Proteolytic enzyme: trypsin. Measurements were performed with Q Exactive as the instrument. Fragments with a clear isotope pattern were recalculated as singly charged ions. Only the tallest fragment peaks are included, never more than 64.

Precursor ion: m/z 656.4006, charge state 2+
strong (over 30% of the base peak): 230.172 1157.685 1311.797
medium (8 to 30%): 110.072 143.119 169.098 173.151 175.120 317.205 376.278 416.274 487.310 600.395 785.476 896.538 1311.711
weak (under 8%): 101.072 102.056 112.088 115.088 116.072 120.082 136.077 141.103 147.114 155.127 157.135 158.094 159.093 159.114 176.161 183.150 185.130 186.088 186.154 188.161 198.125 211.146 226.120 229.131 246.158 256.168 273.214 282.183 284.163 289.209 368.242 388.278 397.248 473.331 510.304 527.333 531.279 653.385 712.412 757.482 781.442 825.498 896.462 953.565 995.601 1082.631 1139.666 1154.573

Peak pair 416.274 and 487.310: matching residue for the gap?
Difference 71.036, in line with alanine (A) (residue mass 71.037).

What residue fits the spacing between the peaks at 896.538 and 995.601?
The peaks are 99.063 apart, matching valine (V) with residue mass 99.068.

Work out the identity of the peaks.
175.12: y1
246.16: y2
527.33: y5
712.41: y7
825.50: y8
896.54: y9
995.60: y10
317.21: b1
416.27: b2
487.31: b3
600.40: b4
785.48: b6
953.57: b8
158.09: y1-NH3
229.13: y2-NH3
510.30: y5-NH3
289.21: a1
388.28: a2
757.48: a6
1311.80: p
256.17: internal AIA
282.18: internal PAI
101.07: Imm-Q
112.09: Imm-R-NH3
230.17: whole tag

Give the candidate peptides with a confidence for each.
1) (tmt)-SVAIGQPAIAR: 99%